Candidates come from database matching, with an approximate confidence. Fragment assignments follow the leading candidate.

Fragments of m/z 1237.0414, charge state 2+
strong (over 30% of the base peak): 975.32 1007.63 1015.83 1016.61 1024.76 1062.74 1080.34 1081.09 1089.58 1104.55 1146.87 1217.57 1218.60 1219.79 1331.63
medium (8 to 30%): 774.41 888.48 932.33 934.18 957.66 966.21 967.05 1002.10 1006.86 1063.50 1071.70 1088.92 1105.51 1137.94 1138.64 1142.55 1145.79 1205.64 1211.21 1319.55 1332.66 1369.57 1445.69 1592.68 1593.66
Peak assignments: 1024.76: b18^2+, 1217.57: b11, 1104.55: b10, 1218.60: b11 isotope, 1331.63: b12, 888.48: b8, 1105.51: b10 isotope, 1332.66: b12 isotope, 1142.55: y9, 1369.57: y11, 774.41: b7, 1445.69: b13, 1592.68: b14, 1593.66: b14 isotope
Proposed sequence: TAERTSQNSELNNM[Oxidation]QDLVEDY (0.99)
Precursor mass error: -1.1 ppm | Matched intensity: 37% | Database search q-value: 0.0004 | Source protein: Keratin, type II cytoskeletal 2 epidermal (KRT2, P35908) | Taxon: Homo sapiens | Neutral mass: 2472.068 Da | Order taken from the database: T1-Q7, S9-E10, Q15-V18, E19-Y21

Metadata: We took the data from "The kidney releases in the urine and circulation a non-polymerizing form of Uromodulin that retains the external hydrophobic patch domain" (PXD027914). The sample was obtained from Homo sapiens. Recorded for this sample: method: Orbitrap Fusion Lumos, chymotrypsin digest, CID. Digestion enzyme: chymotrypsin. Precursors were fragmented using CID. Fragment tolerance: 0.5 m/z.